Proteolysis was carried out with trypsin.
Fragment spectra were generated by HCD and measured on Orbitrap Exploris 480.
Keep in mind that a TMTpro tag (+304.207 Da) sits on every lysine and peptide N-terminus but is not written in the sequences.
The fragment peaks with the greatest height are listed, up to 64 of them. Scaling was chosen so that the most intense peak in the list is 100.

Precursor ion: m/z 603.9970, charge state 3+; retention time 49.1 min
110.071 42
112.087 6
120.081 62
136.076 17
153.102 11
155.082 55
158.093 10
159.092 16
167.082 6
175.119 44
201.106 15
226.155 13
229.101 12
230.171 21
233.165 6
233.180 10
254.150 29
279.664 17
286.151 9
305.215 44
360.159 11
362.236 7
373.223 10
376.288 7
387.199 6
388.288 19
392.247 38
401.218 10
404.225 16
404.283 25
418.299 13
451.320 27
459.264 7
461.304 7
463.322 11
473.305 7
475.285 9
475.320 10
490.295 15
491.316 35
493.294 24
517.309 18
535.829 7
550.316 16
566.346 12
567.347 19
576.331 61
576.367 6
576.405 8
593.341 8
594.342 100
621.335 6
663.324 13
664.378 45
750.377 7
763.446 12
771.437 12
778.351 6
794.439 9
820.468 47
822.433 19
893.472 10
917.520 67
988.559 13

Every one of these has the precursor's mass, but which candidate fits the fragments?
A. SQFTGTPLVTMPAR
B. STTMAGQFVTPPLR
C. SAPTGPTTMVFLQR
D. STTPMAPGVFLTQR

Answer D: STTPMAPGVFLTQR. The counts of b and y ions that match are 2 for A, 4 for B, 2 for C and 14 for D.

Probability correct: 0.99
Ion assignments: 112.087: imm R-NH3; 120.081: imm F; 155.082: int(PG); 158.093: y1-NH3; 175.119: y1; 201.106: int(PM-CO); 229.101: int(PM); 254.150: int(PGV); 286.151: y2-NH3; 305.215: cleaved tag; 373.223: y6-H2O++; 387.199: y3-NH3; 392.247: b1; 401.218: int(PGVF); 404.225: y3; 459.264: y8++; 475.285: b2-H2O; 493.294: b2; 517.309: y4; 566.346: a3; 576.331: b3-H2O; 594.342: b3; 664.378: y5; 763.446: y6; 794.439: a5; 820.468: y7; 822.433: b5; 893.472: b6; 917.520: y8; 988.559: y9